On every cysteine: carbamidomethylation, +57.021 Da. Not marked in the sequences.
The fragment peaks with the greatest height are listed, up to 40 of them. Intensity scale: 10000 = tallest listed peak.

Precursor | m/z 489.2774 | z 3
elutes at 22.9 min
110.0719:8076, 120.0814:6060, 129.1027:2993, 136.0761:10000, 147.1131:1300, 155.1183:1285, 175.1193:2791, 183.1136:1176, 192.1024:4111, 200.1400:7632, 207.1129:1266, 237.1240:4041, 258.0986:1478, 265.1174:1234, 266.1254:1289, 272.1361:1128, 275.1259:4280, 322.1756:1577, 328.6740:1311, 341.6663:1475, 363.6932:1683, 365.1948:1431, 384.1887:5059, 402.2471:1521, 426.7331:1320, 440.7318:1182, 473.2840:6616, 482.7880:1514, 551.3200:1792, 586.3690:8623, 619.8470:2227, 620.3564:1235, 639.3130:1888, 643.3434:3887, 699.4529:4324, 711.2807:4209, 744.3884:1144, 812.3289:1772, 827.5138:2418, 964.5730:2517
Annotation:
y1	175.1193
y3	402.2471
y4	473.2840
y5	586.3690
y6	699.4529
y7	827.5138
y8	964.5730
y8 2+	482.7880
y9 2+	551.3200
y10 2+	619.8470
b3	365.1948
b5	639.3130
b6 2+	384.1887
b7 2+	440.7318
y2-NH3	272.1361
a2	200.1400
int. HQ	266.1254
int. HH	275.1259
immonium H	110.0719
First choice: NIHHHQILAINR - high, 99%
Modifications: none; Formula: C64H104N24O16; Explained intensity: 55%; Backbone bonds with an ion: 9 of 11; Protein: S1 RNA-binding domain-containing protein 1 (SRBD1, Q8N5C6); Neutral mass: 1464.810 Da; Order not fixed by the main ion series: N1-I2, I10-N11

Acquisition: Source organism: Homo sapiens. The sample: treatment: SP1 motif DNA; method: label-free; digestion: trypsin and LysC. Enzymatic digestion was performed using trypsin. Fragmentation method: HCD.